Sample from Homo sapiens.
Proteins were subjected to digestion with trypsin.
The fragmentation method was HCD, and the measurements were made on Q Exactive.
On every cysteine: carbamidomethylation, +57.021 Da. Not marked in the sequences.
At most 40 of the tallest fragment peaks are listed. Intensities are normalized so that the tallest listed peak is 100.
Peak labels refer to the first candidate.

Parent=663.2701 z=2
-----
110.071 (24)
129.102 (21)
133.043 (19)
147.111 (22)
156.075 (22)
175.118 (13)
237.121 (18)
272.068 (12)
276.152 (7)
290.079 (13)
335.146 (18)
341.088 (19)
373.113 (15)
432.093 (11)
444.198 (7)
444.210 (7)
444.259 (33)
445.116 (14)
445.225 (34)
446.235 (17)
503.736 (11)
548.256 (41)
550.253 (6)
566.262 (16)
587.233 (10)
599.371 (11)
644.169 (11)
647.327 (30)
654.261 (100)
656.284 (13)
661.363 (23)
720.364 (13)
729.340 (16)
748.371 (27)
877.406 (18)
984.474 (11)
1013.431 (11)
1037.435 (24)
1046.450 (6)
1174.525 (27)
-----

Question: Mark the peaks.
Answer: Imm-C(cam) (133.04), y1+ (175.12), b2-NH3+ (272.07), y2+ (335.15), b3-NH3+ (432.09), y4+ (548.26), y5+ (647.33), precursor-H2O++ (654.26), y6+ (748.37), y7+ (877.41), y8+ (1037.44)

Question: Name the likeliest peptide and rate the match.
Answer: QCCETVNVCR (99%)

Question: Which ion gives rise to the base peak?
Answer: The identity of the m/z 654.261 peak is precursor-H2O++: the whole peptide after loss of water.